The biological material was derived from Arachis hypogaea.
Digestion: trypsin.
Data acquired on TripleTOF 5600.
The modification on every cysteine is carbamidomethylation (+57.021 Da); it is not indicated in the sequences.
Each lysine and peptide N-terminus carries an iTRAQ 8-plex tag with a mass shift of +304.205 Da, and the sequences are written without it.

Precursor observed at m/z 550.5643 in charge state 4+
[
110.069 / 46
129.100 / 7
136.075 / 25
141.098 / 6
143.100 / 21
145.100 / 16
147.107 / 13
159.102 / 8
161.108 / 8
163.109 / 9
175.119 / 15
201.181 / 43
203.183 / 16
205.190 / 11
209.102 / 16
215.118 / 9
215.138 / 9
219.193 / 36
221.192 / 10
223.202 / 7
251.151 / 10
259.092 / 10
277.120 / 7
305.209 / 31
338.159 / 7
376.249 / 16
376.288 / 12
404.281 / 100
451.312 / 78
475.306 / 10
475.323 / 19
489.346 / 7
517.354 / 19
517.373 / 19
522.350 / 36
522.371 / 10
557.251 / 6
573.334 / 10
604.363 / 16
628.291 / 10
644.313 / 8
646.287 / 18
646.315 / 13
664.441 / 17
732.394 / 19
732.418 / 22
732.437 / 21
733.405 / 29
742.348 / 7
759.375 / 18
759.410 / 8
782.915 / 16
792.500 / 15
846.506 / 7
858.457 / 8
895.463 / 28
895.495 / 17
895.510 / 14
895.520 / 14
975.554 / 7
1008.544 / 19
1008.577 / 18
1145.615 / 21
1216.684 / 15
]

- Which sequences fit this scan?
  VAEQYIHAFSNIAK
ID confidence: 99%

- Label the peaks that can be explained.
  {"110.07": "imm H", "136.08": "imm Y", "376.29": "a1", "404.28": "b1", "451.31": "y1", "475.32": "b2", "522.35": "y2", "604.36": "b3", "732.42": "b4", "782.92": "b11^2+", "895.50": "b5", "1008.58": "b6", "1145.62": "b7", "1216.68": "b8"}

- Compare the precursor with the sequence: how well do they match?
  Against the calculated m/z of 550.5650, the error is -1.3 ppm.

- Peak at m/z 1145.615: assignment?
  That peak, m/z 1145.615, is b7: the first 7 residues (VAEQYIH), charge 1+.

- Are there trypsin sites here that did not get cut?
  No.